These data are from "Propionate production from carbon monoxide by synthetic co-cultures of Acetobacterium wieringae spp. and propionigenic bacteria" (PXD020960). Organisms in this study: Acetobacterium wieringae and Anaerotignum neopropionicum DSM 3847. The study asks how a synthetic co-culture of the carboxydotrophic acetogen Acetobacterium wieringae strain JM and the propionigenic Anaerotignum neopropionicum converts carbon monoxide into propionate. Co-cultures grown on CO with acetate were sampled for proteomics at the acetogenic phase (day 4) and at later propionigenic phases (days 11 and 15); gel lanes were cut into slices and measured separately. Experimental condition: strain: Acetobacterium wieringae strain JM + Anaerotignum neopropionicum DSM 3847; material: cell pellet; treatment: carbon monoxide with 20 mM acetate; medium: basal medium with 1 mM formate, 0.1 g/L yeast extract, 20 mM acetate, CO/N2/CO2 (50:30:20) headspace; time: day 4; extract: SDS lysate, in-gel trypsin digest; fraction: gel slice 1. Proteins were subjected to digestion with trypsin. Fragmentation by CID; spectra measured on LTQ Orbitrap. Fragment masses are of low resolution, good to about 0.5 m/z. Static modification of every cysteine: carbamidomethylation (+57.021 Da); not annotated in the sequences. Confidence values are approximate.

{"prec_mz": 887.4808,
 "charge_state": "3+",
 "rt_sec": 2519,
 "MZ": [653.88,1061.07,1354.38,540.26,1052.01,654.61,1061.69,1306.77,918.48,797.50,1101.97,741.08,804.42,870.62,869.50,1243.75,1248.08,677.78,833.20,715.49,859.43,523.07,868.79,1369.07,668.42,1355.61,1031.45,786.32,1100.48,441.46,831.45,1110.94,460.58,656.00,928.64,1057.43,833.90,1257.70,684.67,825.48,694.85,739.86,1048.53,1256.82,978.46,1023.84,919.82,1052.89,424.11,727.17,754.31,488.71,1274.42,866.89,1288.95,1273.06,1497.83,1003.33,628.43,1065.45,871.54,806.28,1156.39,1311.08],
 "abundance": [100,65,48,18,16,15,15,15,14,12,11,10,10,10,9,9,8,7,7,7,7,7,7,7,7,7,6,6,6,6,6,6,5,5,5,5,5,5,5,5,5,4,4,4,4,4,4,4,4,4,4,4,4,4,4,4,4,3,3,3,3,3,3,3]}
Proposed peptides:
1. GAVNVVPTSPLFTAPPIAVNTNEPVR, 0.90
Formula: C120H194N32O36; Theoretical neutral mass: 2659.4334 Da; Error: -4.8 ppm; Matched intensity: 48%; Bonds covered: 8 of 25; Protein's organism: Anaerotignum neopropionicum
Fragment ions:
y_6+: 715.49
y_8+ +VN: 928.64
y_12+: 1306.77
y_12++: 653.88
y_14++ +TA: 739.86
y_17++ +PLF: 918.48
y_20++ +PTS: 1061.07
b_6+: 540.26
b_9+ +PTS: 825.48
b_17++: 831.45
b_25++: 1243.75
y_15-H2O++: 804.42
y_20-H2O++: 1052.01
a_9+: 797.50
y_21-H2O++ or y_21-NH3++: 1101.97